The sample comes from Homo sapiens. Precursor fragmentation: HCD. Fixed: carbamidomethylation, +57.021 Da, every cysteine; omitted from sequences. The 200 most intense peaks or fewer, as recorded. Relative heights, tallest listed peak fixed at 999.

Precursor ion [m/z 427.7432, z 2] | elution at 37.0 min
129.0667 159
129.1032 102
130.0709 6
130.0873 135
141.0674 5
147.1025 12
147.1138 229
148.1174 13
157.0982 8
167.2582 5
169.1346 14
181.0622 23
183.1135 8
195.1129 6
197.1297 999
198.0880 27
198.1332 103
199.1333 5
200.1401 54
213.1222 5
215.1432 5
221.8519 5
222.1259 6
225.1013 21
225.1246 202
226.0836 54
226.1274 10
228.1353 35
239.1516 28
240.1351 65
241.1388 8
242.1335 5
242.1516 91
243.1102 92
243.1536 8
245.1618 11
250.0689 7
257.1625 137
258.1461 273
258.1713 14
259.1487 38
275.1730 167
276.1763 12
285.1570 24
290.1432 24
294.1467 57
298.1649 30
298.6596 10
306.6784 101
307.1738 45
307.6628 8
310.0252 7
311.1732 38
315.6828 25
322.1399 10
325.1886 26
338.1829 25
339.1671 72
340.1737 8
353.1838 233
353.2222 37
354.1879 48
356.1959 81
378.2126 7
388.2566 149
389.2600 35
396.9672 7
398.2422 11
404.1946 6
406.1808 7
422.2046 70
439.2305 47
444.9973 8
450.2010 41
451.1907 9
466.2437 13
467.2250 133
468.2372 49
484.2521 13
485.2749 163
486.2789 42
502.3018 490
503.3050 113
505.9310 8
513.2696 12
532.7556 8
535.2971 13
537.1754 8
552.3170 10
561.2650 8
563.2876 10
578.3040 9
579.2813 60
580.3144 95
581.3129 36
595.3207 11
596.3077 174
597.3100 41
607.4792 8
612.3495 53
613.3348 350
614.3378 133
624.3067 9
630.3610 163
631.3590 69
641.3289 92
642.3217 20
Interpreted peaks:
147.1138 y_1 +K
275.1730 y_2 +Q
388.2566 y_3 +L
502.3018 y_4 +N
630.3610 y_5 +Q
315.6828 y_5++
225.1246 b_2 +[Gln->pyro-Glu]-QI
353.1838 b_3 +Q
467.2250 b_4 +N
580.3144 b_5 +L
129.1032 y_1-H2O
130.0873 y_1-NH3
257.1625 y_2-H2O
258.1461 y_2-NH3
485.2749 y_4-NH3
613.3348 y_5-NH3
307.1738 y_5-NH3++
450.2010 b_4-NH3
563.2876 b_5-NH3
197.1297 a_2
325.1886 a_3
439.2305 a_4
552.3170 a_5
200.1401 internal NL-CO
228.1353 internal NL
242.1516 internal IQ
243.1102 internal QN
356.1959 internal IQN
484.2521 internal QNLQ
148.1174 y_1 iso1
198.1332 a_2 iso1
226.1274 b_2 iso1
243.1536 internal IQ iso1
259.1487 y_2-NH3 iso1
276.1763 y_2 iso1
354.1879 b_3 iso1
389.2600 y_3 iso1
486.2789 y_4-NH3 iso1
503.3050 y_4 iso1
581.3129 b_5 iso1
614.3378 y_5-NH3 iso1
631.3590 y_5 iso1
Match: [Gln->pyro-Glu]-QIQNLQK - 0.80 or [Gln->pyro-Glu]-QLQNLQK - 0.15
Measured neutral mass: 853.472 Da